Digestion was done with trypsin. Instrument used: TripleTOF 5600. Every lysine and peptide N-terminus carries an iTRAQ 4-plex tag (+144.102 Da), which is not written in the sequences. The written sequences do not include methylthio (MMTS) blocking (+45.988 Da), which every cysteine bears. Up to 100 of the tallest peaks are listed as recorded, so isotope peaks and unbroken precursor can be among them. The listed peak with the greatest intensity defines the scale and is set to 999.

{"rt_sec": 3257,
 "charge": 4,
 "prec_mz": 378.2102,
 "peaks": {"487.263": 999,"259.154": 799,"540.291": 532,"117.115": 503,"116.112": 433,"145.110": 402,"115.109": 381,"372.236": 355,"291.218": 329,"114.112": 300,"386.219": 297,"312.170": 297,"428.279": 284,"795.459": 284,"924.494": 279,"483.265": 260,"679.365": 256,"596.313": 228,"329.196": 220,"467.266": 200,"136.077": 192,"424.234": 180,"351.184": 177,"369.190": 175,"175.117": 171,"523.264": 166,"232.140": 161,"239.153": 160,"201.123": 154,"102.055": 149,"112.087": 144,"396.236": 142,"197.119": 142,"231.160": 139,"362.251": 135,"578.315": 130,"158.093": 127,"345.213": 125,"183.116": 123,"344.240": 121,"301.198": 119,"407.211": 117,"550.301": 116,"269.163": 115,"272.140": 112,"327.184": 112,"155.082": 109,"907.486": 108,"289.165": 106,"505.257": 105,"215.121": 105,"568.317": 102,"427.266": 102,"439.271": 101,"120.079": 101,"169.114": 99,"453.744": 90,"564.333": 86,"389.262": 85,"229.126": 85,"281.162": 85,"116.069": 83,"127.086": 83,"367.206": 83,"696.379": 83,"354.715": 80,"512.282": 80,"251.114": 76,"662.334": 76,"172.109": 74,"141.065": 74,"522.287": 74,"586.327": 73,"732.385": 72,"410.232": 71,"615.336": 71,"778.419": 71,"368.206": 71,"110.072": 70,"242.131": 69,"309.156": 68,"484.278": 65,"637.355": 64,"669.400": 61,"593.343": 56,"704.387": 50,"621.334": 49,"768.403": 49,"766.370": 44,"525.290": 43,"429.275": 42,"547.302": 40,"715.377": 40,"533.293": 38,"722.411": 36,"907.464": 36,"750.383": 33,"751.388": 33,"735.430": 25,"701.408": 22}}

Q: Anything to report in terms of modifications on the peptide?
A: None.

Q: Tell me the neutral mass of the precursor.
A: In daltons, 1508.812, from (m/z − 1.00728) × 4.

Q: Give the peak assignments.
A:
  175.117 y1 +R
  232.140 y2 +G
  329.196 y3 +P
  386.219 y4 +G
  483.265 y5 +P
  540.291 y6 +G
  696.379 y7 +R
  795.459 y8 +V
  924.494 y9 +E
  512.282 y10++ +V
  259.154 b1 +N
  372.236 b2 +L
  487.263 b3 +D
  586.327 b4 +V
  715.377 b5 +E
  158.093 y1-NH3
  312.170 y3-NH3
  368.206 y4-H2O
  369.190 y4-NH3
  523.264 y6-NH3
  679.365 y7-NH3
  778.419 y8-NH3
  907.464 y9-NH3
  453.744 y9-H2O++
  568.317 b4-H2O
  231.160 a1
  344.240 a2
  127.086 internal GP-CO
  155.082 internal GP
  309.156 internal GPGP
  102.055 imm(E)
  112.087 imm(R-NH3)
  145.110 intact tag
  114.112 reporter ion
  115.109 reporter ion
  116.112 reporter ion
  117.115 reporter ion

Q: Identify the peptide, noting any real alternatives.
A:
1. NLDVEVRGPGPGR: 0.99

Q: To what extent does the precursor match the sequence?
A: Calculated m/z 378.2118 implies an error of -4.3 ppm.

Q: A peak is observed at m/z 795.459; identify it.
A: The m/z 795.459 peak is y8, meaning the last 8 residues (VRGPGPGR), charge 1+.

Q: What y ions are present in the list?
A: y1, y2, y3, y4, y5, y6, y7, y8, y9 and y10.